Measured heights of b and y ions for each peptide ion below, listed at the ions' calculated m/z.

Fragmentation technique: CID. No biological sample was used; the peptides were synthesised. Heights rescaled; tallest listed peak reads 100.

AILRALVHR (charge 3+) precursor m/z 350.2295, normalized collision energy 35
156.593 = 13 <y2^2>
185.128 = 4 <b2>
206.127 = 1 <y3^2>
298.187 = 2 <y5^2>
298.213 = 1 <b3>
312.178 = 4 <y2>
319.721 = 2 <b6^2>
376.238 = 2 <y6^2>
411.246 = 6 <y3>
432.780 = 100 <y7^2>
489.322 = 6 <y8^2>
525.351 = 1 <b5>
638.435 = 2 <b6>

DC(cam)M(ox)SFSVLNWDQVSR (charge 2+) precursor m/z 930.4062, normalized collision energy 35
262.151 = 3 <y2>
276.065 = 2 <b2>
361.219 = 8 <y3>
423.100 = 3 <b3>
489.278 = 13 <y4>
510.132 = 5 <b4>
558.793 = 2 <y9^2>
604.305 = 36 <y5>
657.201 = 12 <b5>
744.233 = 12 <b6>
790.384 = 43 <y6>
792.877 = 10 <y13^2>
843.301 = 20 <b7>
872.893 = 7 <y14^2>
904.427 = 100 <y7>
956.385 = 23 <b8>
1017.511 = 82 <y8>
1070.428 = 14 <b9>
1116.580 = 22 <y9>
1203.612 = 54 <y10>
1256.507 = 19 <b10>
1350.680 = 9 <y11>
1371.534 = 6 <b11>
1437.712 = 11 <y12>
1499.593 = 9 <b12>
1598.661 = 17 <b13>
1685.693 = 7 <b14>

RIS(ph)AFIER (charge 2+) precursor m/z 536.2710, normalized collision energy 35
175.119 = 34 <y1>
270.192 = 35 <b2>
304.162 = 25 <y2>
401.678 = 2 <y6^2>
417.246 = 26 <y3>
437.191 = 7 <b3>
458.220 = 6 <y7^2>
508.228 = 22 <b4>
564.314 = 26 <y4>
635.351 = 100 <y5>
655.296 = 20 <b5>
768.380 = 26 <b6>
802.349 = 29 <y6>
897.423 = 27 <b7>
915.434 = 7 <y7>

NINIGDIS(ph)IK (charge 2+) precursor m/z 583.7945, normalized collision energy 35
228.134 = 32 <b2>
260.197 = 6 <y2>
328.157 = 2 <y5^2>
342.177 = 21 <b3>
356.667 = 6 <y6^2>
413.210 = 4 <y7^2>
427.195 = 22 <y3>
455.261 = 43 <b4>
470.231 = 18 <y8^2>
512.283 = 9 <b5>
526.773 = 29 <y9^2>
540.279 = 21 <y4>
627.310 = 4 <b6>
655.306 = 8 <y5>
712.328 = 60 <y6>
740.394 = 9 <b7>
825.412 = 21 <y7>
907.392 = 5 <b8>
939.455 = 100 <y8>
1020.476 = 5 <b9>

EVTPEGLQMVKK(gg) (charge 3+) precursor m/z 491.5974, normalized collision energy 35
229.118 = 1 <b2>
244.663 = 1 <y3^2>
261.156 = 1 <y1>
310.183 = 3 <y4^2>
374.213 = 5 <y5^2>
389.251 = 1 <y2>
430.755 = 2 <y6^2>
459.265 = 10 <y7^2>
523.787 = 1 <y8^2>
572.313 = 100 <y9^2>
613.283 = 3 <b6>
619.360 = 2 <y4>
622.837 = 7 <y10^2>

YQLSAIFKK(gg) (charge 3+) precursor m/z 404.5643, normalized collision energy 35
261.156 = 6 <y1>
268.663 = 11 <y3^2>
292.129 = 70 <b2>
325.205 = 12 <y4^2>
360.724 = 11 <y5^2>
389.251 = 79 <y2>
460.782 = 100 <y7^2>
476.269 = 1 <b8^2>
492.245 = 3 <b4>
524.811 = 8 <y8^2>
536.319 = 59 <y3>
563.282 = 25 <b5>
649.403 = 13 <y4>
676.366 = 5 <b6>
720.440 = 15 <y5>
807.472 = 6 <y6>

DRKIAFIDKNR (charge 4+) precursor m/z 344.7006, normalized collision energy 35
145.085 = 2 <y2^2>
175.119 = 27 <y1>
195.455 = 1 <b5^3>
200.619 = 49 <b3^2>
209.132 = 26 <y3^2>
215.794 = 2 <y5^3>
244.478 = 8 <b6^3>
257.161 = 40 <b4^2>
264.817 = 12 <y6^3>
266.646 = 10 <y4^2>
272.135 = 21 <b2>
282.173 = 4 <b7^3>
288.496 = 14 <y7^3>
289.162 = 66 <y2>
292.679 = 9 <b5^2>
320.515 = 12 <b8^3>
323.188 = 38 <y5^2>
326.191 = 51 <y8^3>
363.213 = 10 <b9^3>
366.214 = 25 <b6^2>
368.889 = 6 <y9^3>
396.722 = 52 <y6^2>
400.230 = 52 <b3>
401.228 = 22 <b10^3>
417.257 = 24 <y3>
420.923 = 9 <y10^3>
422.756 = 48 <b7^2>
432.240 = 100 <y7^2>
480.269 = 32 <b8^2>
488.782 = 21 <y8^2>
513.314 = 6 <b4>
532.284 = 25 <y4>
544.317 = 9 <b9^2>
584.352 = 4 <b5>
645.368 = 10 <y5>
731.420 = 1 <b6>

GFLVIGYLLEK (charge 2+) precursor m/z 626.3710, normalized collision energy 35
205.097 = 5 <b2>
276.155 = 7 <y2>
318.181 = 30 <b3>
389.239 = 22 <y3>
417.250 = 39 <b4>
418.250 = 6 <y7^2>
502.324 = 20 <y4>
524.326 = 12 <y9^2>
530.334 = 55 <b5>
587.355 = 16 <b6>
597.860 = 4 <y10^2>
665.387 = 21 <y5>
722.408 = 100 <y6>
750.419 = 8 <b7>
835.492 = 79 <y7>
863.503 = 13 <b8>
934.561 = 27 <y8>
976.587 = 14 <b9>
1047.645 = 7 <y9>
1105.629 = 10 <b10>

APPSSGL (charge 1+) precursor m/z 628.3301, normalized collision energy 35
266.150 = 4 <b3>
276.155 = 2 <y3>
353.182 = 22 <b4>
363.187 = 2 <y4>
440.214 = 31 <b5>
460.240 = 100 <y5>
497.235 = 47 <b6>
557.293 = 72 <y6>

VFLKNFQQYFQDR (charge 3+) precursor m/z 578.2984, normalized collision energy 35
247.144 = 10 <b2>
283.140 = 1 <y4^2>
290.146 = 1 <y2>
360.228 = 2 <b3>
364.672 = 2 <y5^2>
418.204 = 6 <y3>
428.701 = 3 <y6^2>
439.250 = 6 <b7^2>
492.730 = 2 <y7^2>
503.279 = 14 <b8^2>
565.273 = 16 <y4>
566.265 = 5 <y8^2>
584.811 = 2 <b9^2>
658.345 = 3 <b10^2>
687.333 = 7 <y10^2>
728.336 = 15 <y5>
743.875 = 100 <y11^2>
749.434 = 1 <b6>
817.410 = 11 <y12^2>
856.395 = 8 <y6>
877.493 = 4 <b7>
1005.552 = 3 <b8>

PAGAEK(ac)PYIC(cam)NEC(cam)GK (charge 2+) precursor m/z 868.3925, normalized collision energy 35
297.156 = 4 <b4>
364.165 = 3 <y3>
426.198 = 5 <b5>
428.714 = 3 <b8^2>
493.208 = 1 <y4>
596.304 = 27 <b6>
607.250 = 3 <y5>
655.797 = 4 <y10^2>
693.357 = 1 <b7>
755.837 = 1 <y12^2>
767.281 = 18 <y6>
784.348 = 2 <y13^2>
819.866 = 1 <y14^2>
856.420 = 5 <b8>
880.365 = 6 <y7>
969.504 = 10 <b9>
1043.428 = 3 <y8>
1129.535 = 3 <b10>
1140.481 = 100 <y9>
1243.578 = 1 <b11>
1310.587 = 18 <y10>
1372.620 = 3 <b12>
1439.629 = 6 <y11>
1510.667 = 1 <y12>
1532.651 = 1 <b13>
1567.688 = 3 <y13>

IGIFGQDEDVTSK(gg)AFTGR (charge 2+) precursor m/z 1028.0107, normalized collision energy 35
333.188 = 16 <y3>
431.265 = 4 <b4>
480.257 = 37 <y4>
488.287 = 3 <b5>
540.793 = 1 <y9^2>
551.294 = 56 <y5>
598.307 = 2 <y10^2>
616.345 = 7 <b6>
662.828 = 2 <y11^2>
720.342 = 2 <y12^2>
731.372 = 18 <b7>
784.371 = 3 <y13^2>
788.386 = 1 <b14^2>
793.432 = 31 <y6>
812.882 = 32 <y14^2>
860.415 = 7 <b8>
861.920 = 6 <b15^2>
880.464 = 67 <y7>
886.416 = 76 <y15^2>
912.444 = 4 <b16^2>
940.955 = 4 <b17^2>
942.958 = 29 <y16^2>
971.469 = 33 <y17^2>
975.442 = 24 <b9>
981.511 = 100 <y8>
1074.510 = 16 <b10>
1080.580 = 43 <y9>
1175.558 = 8 <b11>
1195.607 = 42 <y10>
1262.590 = 3 <b12>
1324.649 = 45 <y11>
1439.676 = 57 <y12>
1504.728 = 21 <b13>
1567.735 = 9 <y13>
1575.765 = 22 <b14>
1624.756 = 29 <y14>
1722.833 = 14 <b15>
1771.825 = 4 <y15>
1823.881 = 11 <b16>
1880.902 = 4 <b17>

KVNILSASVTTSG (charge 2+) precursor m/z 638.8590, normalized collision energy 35
228.171 = 2 <b2>
264.119 = 12 <y3>
342.214 = 5 <b3>
365.167 = 26 <y4>
455.298 = 42 <b4>
456.779 = 2 <b9^2>
464.235 = 14 <y5>
507.303 = 9 <b10^2>
551.267 = 58 <y6>
557.827 = 26 <b11^2>
568.382 = 100 <b5>
601.343 = 51 <b12^2>
622.304 = 30 <y7>
655.414 = 28 <b6>
709.336 = 77 <y8>
726.451 = 74 <b7>
813.483 = 26 <b8>
822.420 = 37 <y9>
912.551 = 91 <b9>
935.504 = 7 <y10>
1013.599 = 58 <b10>
1049.547 = 5 <y11>
1114.647 = 30 <b11>